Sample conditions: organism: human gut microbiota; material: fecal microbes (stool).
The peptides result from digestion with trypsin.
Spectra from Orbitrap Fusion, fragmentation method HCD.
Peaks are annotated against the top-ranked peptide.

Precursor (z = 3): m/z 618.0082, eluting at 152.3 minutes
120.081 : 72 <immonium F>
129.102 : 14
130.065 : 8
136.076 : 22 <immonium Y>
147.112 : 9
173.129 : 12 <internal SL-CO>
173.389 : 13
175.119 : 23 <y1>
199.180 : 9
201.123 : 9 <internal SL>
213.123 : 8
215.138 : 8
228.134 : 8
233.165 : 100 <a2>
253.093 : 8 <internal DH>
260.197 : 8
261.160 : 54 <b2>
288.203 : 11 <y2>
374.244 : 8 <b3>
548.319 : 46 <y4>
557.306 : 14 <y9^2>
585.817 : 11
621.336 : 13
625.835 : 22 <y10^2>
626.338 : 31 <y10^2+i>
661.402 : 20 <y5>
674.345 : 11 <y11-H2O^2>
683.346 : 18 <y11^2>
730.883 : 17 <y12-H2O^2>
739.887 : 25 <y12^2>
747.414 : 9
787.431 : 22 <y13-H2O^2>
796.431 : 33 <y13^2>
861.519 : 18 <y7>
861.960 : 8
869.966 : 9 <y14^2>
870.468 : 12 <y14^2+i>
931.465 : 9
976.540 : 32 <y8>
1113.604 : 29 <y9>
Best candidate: LFILDHHDSLLPYLR, probability 99%
PTMs: none | Formula: C88H134N22O22 | Cleavages seen: 12 of 14 | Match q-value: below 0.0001 | Stretches of unproven order: S9-L10, P12-Y13